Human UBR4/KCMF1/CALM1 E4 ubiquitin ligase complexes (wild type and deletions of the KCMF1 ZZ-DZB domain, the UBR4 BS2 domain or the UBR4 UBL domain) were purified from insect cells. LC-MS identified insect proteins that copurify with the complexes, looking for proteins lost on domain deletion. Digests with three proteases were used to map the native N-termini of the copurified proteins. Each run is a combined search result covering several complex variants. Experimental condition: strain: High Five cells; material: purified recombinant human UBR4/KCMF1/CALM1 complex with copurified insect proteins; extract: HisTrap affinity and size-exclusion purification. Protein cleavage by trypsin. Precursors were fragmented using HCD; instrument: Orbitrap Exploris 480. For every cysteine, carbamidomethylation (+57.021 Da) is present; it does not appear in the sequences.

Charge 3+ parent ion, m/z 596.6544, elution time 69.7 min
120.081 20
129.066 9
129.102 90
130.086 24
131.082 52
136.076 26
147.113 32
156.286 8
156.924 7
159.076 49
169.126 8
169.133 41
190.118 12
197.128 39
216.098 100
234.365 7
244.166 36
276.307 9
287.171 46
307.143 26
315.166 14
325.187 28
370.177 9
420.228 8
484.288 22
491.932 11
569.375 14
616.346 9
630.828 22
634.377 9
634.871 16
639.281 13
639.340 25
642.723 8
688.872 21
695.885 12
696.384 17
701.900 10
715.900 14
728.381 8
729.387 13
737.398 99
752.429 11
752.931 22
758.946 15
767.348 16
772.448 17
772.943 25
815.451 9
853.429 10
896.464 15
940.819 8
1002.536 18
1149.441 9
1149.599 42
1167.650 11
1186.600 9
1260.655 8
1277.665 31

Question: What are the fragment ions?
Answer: 120.081 immonium F; 129.066 internal AG; 129.102 y1-H2O; 130.086 y1-NH3; 131.082 a2; 147.113 y1; 159.076 b2; 169.133 internal VP-CO; 197.128 internal VP; 216.098 b3; 287.171 a4; 307.143 y2; 315.166 b4; 325.187 internal PVQ; 420.228 y3; 616.346 y5; 630.828 y10-NH3++; 639.340 b7; 688.872 y11++; 737.398 y12++; 772.448 y6; 815.451 y14++; 1002.536 y8; 1149.599 y9; 1277.665 y10

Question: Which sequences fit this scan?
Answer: SAGVPVQFTERPVLCK
How sure: firm, 99%
Alternative assignments: none close

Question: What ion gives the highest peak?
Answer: The peak at m/z 216.098 is b3: the first 3 residues (SAG), charge 1+.

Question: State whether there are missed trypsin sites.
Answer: No, none.

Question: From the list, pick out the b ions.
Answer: b2, b3, b4 and b7.

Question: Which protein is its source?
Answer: Uncharacterized protein LOC113503913 isoform X1 (LOC113503913, A0A7E5WM65), residues 1444 to 1459.